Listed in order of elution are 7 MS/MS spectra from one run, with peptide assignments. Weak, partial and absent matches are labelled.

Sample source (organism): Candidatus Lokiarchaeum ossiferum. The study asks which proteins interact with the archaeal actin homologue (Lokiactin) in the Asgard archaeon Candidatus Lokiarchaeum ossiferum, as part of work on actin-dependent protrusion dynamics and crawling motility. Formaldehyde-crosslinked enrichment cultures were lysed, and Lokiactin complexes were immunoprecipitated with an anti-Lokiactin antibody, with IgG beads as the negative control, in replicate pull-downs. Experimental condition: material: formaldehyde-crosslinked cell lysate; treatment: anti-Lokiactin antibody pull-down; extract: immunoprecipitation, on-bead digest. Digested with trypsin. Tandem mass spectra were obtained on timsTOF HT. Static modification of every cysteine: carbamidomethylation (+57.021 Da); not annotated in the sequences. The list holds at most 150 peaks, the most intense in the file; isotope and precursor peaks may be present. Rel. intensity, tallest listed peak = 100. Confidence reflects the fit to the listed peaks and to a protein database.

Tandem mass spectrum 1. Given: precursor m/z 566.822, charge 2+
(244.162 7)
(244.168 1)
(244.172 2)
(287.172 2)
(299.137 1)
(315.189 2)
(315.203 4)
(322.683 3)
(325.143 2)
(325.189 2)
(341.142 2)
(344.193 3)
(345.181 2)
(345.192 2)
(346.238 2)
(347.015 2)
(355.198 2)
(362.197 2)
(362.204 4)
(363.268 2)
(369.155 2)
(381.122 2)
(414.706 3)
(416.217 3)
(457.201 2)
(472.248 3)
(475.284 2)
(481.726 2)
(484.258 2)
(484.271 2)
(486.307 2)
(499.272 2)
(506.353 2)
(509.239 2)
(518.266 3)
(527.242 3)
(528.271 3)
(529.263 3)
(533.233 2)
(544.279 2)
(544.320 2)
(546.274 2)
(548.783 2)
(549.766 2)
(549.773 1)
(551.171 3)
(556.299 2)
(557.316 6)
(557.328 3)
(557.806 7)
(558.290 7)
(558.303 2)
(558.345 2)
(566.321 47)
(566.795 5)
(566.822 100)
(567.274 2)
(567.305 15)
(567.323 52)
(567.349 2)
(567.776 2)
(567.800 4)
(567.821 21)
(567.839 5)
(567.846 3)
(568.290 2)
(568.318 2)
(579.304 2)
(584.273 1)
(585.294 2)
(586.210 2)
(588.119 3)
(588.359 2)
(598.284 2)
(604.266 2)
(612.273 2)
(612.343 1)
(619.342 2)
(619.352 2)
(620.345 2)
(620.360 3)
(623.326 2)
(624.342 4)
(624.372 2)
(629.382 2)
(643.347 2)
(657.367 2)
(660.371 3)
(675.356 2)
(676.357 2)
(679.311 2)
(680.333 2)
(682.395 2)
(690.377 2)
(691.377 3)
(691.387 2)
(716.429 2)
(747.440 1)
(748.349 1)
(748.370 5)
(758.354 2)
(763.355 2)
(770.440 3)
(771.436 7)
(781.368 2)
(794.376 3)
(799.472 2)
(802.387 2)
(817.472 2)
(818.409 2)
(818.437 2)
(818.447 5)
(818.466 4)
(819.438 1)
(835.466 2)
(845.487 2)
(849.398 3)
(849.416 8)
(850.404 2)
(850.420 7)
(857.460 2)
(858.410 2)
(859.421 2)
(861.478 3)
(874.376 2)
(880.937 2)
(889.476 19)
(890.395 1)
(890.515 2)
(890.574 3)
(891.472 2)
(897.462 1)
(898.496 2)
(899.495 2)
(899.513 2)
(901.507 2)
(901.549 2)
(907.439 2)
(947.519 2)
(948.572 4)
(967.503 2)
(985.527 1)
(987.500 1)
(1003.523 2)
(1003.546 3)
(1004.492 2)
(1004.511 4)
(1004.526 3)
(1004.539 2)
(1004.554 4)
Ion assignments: 287.172 (a3); 344.193 (y3-H2O); 345.181 (y3-NH3); 362.204 (y3); 416.217 (b4); 475.284 (y4); 484.258 (b9-H2O^2); 527.242 (b5-NH3); 544.279 (b5); 557.316 (precursor-H2O^2); 557.806 (precursor-NH3^2); 558.303 (precursor-NH3^2+i); 566.321 (precursor^2); 566.822 (precursor^2+i); 567.323 (precursor^2+2i); 588.359 (y5); 657.367 (b6); 716.429 (y6); 770.440 (b7); 771.436 (b7+i); 799.472 (y7-H2O); 817.472 (y7); 898.496 (b8); 899.495 (b8+i); 967.503 (b9-H2O); 985.527 (b9); 1003.546 (y9)
Interpretation: KGETQIIQSK isolated at M+1
Conf.: 0.99
Other candidates: none
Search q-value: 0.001
Neutral mass: 1131.629 Da (M+1 peak)
Order not shown by the fragments: G2-E3

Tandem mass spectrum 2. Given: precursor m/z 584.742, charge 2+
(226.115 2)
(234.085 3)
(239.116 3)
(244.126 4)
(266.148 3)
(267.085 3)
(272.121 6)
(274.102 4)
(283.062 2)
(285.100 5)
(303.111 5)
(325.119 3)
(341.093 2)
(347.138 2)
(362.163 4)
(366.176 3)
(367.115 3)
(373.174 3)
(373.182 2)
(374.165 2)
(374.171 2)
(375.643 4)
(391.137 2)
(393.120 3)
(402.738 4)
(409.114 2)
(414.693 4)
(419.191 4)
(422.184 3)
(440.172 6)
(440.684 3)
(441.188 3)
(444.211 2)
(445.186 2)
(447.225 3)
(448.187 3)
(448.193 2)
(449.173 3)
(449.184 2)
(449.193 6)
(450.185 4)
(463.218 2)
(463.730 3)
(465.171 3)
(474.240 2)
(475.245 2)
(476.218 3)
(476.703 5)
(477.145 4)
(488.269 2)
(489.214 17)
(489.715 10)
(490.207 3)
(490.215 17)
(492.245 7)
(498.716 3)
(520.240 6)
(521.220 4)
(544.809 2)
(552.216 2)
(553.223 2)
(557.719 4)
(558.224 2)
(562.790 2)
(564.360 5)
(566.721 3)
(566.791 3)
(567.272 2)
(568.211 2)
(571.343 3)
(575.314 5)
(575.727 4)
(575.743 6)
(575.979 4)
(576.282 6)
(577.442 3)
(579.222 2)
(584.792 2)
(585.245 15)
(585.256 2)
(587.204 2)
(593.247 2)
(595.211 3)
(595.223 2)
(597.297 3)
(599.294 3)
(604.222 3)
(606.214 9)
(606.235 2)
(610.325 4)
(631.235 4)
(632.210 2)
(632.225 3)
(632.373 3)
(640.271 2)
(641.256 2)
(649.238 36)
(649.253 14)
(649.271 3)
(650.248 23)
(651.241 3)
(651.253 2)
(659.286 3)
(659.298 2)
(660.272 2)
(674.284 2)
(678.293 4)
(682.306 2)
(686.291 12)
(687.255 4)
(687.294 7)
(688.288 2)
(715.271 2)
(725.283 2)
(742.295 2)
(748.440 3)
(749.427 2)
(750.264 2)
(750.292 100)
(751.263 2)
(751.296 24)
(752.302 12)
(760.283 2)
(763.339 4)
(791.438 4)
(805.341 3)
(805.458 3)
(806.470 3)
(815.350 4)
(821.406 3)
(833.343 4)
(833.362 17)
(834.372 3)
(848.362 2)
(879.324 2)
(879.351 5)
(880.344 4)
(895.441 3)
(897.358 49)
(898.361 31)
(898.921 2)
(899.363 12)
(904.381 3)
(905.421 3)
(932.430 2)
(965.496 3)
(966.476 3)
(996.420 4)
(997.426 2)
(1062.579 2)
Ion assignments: 244.126 (a3); 272.121 (b3); 285.100 (y2-H2O); 303.111 (y2); 325.119 (y5^2); 347.138 (internal CSV); 375.643 (y6^2); 419.191 (b4); 440.172 (y7-H2O^2); 448.187 (internal TCSV); 449.184 (y7^2); 463.218 (internal DVFT); 489.214 (y4); 492.245 (a5); 498.716 (y8^2); 520.240 (b5); 575.743 (precursor-H2O^2); 585.245 (y5-CH4SO); 631.235 (y5-H2O); 649.238 (y5); 686.291 (y6-CH4SO); 687.294 (y6-CH4SO+i); 750.292 (y6); 751.296 (y6+i); 752.302 (y6+2i); 833.362 (y7-CH4SO); 834.372 (y7-CH4SO+i); 848.362 (b8-H2O); 879.351 (y7-H2O); 897.358 (y7); 898.361 (y7+i); 899.363 (y7+2i); 932.430 (y8-CH4SO); 996.420 (y8); 997.426 (y8+i)
Interpretation: GDVFTCSVM(ox)H
Conf.: 0.95
Other candidates: GDVFTCSVMH(ox) (0.05)
The peaks do not settle the modification site.
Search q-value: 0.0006
Neutral mass: 1167.469 Da
Peptide ends: one end was not made by the enzyme
Order not shown by the fragments: G1-D2, S7-V8, M9-H10

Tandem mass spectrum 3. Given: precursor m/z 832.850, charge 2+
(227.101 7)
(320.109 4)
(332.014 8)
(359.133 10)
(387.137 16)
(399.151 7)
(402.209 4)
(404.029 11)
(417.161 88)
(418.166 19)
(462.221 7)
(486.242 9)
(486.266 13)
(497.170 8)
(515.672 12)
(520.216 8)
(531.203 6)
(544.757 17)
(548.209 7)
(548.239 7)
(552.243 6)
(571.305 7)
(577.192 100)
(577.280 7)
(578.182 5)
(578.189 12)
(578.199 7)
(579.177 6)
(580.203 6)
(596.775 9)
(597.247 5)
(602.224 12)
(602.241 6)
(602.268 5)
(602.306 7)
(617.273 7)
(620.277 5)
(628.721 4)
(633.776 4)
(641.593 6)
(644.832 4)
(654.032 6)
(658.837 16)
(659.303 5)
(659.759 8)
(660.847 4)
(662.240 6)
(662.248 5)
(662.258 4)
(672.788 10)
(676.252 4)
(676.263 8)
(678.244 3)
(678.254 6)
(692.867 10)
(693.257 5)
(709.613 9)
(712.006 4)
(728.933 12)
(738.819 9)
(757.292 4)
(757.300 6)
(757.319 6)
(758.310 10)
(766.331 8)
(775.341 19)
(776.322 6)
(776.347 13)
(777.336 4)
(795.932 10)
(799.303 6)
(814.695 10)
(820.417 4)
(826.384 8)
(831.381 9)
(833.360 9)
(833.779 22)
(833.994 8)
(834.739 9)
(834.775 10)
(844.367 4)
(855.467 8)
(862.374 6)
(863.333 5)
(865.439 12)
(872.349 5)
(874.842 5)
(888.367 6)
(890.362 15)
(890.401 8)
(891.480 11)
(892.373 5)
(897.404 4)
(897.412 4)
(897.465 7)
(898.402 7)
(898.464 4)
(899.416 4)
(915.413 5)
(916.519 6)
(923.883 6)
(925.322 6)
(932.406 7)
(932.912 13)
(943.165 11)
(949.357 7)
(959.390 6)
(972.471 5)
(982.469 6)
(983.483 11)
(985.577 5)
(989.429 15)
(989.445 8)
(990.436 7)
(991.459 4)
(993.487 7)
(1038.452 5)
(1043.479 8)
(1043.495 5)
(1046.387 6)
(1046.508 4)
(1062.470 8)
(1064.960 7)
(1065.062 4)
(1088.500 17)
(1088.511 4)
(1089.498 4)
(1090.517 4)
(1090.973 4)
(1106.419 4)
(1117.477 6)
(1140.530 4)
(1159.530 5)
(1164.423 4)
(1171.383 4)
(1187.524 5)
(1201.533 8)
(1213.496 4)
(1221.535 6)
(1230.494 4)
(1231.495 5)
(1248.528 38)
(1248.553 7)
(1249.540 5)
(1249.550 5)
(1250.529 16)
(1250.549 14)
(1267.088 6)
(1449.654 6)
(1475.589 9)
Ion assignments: 320.109 (y3); 399.151 (y4-H2O); 417.161 (y4); 418.166 (y4+i); 520.216 (a6); 548.209 (b6); 577.192 (y5); 662.248 (b7); 676.263 (y6); 757.319 (b8-H2O); 758.310 (b8-NH3); 775.341 (b8); 776.347 (b8+i); 862.374 (a9); 872.349 (b9-H2O); 890.362 (b9); 989.429 (b10); 990.436 (b10+i); 1088.500 (b11); 1089.498 (b11+i); 1117.477 (y10); 1231.495 (b12-NH3); 1248.528 (b12); 1249.540 (b12+i)
Interpretation: GVSGSCNIDVVCPEGD
Conf.: 0.90
Other candidates: none
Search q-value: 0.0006
Neutral mass: 1663.685 Da
Peptide ends: one end was not made by the enzyme
Order not shown by the fragments: G1-C6, E14-D16

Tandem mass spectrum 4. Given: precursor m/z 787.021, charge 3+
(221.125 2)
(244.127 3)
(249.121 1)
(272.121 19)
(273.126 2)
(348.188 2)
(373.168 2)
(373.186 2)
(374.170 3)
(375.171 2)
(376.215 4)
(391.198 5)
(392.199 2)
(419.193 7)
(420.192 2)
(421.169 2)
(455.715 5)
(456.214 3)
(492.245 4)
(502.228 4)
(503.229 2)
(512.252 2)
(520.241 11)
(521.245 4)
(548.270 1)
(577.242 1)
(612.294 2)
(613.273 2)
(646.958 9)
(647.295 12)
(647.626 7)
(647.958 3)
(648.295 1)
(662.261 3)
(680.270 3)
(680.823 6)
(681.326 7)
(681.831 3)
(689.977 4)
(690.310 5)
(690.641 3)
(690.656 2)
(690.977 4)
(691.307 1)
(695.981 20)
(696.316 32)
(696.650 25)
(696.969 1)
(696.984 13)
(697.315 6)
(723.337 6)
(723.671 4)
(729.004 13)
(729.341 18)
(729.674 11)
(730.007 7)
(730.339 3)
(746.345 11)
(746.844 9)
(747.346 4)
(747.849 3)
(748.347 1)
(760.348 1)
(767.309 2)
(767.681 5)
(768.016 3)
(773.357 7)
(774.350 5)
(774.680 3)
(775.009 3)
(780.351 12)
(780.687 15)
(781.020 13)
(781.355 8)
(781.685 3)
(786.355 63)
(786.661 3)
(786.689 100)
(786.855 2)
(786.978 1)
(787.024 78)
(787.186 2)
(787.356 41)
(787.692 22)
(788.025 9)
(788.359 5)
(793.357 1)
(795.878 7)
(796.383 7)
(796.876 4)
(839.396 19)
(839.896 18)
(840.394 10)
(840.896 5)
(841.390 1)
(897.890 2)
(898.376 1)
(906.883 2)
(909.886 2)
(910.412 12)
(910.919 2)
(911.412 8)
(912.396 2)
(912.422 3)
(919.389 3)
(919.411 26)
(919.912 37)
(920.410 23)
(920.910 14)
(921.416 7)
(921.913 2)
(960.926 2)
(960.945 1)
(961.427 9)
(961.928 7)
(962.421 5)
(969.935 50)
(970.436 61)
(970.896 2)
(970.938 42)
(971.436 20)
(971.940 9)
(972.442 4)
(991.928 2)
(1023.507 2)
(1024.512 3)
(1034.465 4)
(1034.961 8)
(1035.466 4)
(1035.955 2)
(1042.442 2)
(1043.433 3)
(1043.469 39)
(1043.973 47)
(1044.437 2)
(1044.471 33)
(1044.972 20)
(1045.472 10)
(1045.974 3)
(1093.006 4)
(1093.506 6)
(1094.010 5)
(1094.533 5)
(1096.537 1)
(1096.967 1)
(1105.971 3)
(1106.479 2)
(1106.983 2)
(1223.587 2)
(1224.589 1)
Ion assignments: nothing assigned
Interpretation: no reliable match
Neutral mass: 2358.041 Da

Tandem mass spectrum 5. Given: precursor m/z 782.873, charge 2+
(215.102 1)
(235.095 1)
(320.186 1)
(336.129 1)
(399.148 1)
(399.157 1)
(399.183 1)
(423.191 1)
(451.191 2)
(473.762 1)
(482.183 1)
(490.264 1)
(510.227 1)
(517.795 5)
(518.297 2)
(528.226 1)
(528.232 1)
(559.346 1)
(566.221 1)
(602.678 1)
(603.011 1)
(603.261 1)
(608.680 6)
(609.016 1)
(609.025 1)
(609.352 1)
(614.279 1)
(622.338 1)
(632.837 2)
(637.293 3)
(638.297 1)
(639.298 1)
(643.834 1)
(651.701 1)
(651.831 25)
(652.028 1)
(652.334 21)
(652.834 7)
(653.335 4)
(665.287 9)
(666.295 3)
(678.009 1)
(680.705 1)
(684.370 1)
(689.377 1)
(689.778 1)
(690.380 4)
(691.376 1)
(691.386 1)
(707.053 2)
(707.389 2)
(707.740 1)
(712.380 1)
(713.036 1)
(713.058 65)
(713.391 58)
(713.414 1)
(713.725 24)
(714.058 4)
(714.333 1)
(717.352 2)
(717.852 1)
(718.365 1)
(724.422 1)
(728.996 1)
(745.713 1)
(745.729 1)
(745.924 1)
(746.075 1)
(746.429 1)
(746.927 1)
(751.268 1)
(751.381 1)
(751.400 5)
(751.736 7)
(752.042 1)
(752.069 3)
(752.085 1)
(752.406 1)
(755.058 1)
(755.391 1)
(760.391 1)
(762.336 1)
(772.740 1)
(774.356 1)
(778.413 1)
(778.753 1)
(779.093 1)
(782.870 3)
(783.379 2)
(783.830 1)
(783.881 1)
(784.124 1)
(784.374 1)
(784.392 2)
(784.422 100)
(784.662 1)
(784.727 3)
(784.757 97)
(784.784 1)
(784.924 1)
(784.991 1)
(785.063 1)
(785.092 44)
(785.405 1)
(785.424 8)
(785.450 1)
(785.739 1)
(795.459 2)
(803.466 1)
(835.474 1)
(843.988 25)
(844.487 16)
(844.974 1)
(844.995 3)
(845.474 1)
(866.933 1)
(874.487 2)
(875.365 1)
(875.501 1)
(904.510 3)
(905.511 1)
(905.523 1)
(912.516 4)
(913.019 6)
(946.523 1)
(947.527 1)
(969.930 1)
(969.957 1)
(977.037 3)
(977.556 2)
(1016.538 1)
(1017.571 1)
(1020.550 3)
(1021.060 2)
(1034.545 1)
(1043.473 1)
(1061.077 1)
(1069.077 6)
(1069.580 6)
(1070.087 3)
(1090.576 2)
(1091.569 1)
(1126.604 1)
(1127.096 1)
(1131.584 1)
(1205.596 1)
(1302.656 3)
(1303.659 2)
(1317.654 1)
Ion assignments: 235.095 (a2); 490.264 (y4); 651.831 (y12^2); 652.334 (y12^2+i); 652.834 (y12^2+2i); 653.335 (y12^2+3i); 690.380 (y6); 691.386 (y6+i); 717.352 (y13^2); 717.852 (y13^2+i); 774.356 (precursor-NH3^2); 782.870 (precursor^2); 783.379 (precursor^2+i); 783.881 (precursor^2+2i); 785.450 (y7-H2O); 803.466 (y7); 875.365 (b8); 904.510 (y8); 905.511 (y8+i); 1090.576 (y10); 1205.596 (y11); 1302.656 (y12); 1303.659 (y12+i)
Interpretation: MMPDGETITVSVER
Conf.: 0.75
Other candidates: none
Neutral mass: 1563.731 Da

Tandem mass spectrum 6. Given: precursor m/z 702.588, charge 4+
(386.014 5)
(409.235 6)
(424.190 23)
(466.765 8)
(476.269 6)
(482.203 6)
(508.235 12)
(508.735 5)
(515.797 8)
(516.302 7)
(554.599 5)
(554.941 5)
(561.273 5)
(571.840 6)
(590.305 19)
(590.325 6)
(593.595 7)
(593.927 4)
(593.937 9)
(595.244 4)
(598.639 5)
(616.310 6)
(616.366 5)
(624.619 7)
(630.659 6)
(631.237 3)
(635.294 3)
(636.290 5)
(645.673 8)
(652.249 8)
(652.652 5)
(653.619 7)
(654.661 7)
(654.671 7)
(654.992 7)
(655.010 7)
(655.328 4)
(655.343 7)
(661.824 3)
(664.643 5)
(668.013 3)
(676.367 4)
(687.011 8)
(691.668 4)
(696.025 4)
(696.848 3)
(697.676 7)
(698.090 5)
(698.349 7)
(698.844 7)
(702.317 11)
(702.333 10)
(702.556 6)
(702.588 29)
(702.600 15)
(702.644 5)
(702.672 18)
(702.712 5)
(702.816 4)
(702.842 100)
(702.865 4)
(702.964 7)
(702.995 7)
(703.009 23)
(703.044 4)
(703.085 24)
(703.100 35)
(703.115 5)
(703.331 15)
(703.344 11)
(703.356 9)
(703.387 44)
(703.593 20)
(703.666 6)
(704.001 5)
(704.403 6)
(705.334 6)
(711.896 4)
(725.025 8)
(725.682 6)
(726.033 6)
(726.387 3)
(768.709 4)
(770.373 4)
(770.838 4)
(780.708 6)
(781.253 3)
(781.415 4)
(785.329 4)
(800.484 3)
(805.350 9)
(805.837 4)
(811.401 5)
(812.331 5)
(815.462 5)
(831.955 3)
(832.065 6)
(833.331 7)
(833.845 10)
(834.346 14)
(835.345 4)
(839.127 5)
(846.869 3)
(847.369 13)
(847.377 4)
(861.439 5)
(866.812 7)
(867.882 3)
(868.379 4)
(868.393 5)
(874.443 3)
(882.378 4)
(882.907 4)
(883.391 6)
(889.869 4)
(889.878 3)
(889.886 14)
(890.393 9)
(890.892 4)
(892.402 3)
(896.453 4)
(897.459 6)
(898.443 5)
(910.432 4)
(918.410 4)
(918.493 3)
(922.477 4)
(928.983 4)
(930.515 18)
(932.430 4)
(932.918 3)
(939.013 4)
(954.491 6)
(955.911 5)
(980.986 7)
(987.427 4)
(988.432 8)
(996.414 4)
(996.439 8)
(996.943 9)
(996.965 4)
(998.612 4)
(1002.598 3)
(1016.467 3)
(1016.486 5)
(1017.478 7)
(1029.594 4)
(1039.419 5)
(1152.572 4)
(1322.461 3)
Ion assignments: 424.190 (y8^2); 476.269 (b4); 508.235 (y10^2); 508.735 (y10^2+i); 571.840 (b10^2); 590.305 (b5); 635.294 (y6); 698.090 (precursor-H2O^4); 698.349 (precursor-NH3^4); 702.588 (precursor^4); 833.331 (y16^2); 847.369 (y8); 889.886 (y17^2); 890.393 (y17^2+i); 890.892 (y17^2+2i); 918.410 (y9); 930.515 (b8); 980.986 (b18^2); 987.427 (y19-H2O^2); 996.439 (y19^2); 996.943 (y19^2+i); 1029.594 (b9); 1152.572 (b21^2)
Interpretation: RFTANIINVIGPETDIPAPDMNTGGR + a calcium ion in place of two protons (+37.947 Da) (site open)
Conf.: 0.40
Other candidates: none
Neutral mass: 2806.323 Da

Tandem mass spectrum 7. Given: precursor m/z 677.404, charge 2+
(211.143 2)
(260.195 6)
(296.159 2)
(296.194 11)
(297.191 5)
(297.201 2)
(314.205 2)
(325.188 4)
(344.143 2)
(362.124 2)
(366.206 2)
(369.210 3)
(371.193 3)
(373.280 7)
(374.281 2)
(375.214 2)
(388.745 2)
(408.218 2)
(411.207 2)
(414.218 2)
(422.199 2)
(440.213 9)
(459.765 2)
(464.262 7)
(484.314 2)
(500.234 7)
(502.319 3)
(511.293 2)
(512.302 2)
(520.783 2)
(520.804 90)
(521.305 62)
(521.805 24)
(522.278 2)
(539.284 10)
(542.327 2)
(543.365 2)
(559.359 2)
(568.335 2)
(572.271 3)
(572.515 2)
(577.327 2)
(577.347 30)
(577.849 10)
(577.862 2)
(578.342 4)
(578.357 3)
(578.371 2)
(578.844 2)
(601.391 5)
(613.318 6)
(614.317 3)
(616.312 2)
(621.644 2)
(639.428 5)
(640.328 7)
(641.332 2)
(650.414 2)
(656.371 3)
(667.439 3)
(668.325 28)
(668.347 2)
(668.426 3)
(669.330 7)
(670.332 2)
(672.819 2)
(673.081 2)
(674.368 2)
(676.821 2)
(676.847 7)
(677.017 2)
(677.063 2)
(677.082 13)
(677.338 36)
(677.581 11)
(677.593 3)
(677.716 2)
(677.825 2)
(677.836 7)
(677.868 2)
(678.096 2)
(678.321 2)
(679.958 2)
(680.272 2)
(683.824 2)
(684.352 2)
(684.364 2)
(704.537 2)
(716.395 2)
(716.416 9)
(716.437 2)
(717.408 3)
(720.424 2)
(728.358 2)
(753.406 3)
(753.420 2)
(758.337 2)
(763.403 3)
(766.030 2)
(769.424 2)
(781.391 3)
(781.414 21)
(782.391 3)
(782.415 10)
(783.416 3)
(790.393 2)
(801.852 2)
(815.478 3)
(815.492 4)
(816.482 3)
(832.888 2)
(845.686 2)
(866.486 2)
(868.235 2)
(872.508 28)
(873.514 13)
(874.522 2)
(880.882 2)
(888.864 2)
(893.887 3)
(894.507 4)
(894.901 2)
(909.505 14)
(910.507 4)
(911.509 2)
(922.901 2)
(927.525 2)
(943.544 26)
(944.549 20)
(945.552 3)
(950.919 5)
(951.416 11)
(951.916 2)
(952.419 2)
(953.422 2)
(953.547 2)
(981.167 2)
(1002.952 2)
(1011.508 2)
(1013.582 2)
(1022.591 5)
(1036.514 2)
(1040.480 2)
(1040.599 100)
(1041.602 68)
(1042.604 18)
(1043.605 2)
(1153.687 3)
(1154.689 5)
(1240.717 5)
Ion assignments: 211.143 (internal LP); 260.195 (y2); 296.194 (b3-H2O); 297.201 (b3-H2O+i); 314.205 (b3); 369.210 (internal TLPG); 373.280 (y3); 374.281 (y3+i); 440.213 (internal PGDVA); 520.804 (y10^2); 521.305 (y10^2+i); 521.805 (y10^2+2i); 568.335 (y11-H2O^2); 577.347 (y11^2); 577.849 (y11^2+i); 601.391 (y5); 753.420 (b8); 866.486 (b9); 943.544 (y9); 944.549 (y9+i); 945.552 (y9+2i); 1022.591 (y10-H2O); 1040.599 (y10); 1041.602 (y10+i); 1042.604 (y10+2i); 1043.605 (y10+3i); 1153.687 (y11)
Interpretation: VTLPGDVALDIIK
Conf.: 0.75
Other candidates: none
Neutral mass: 1352.793 Da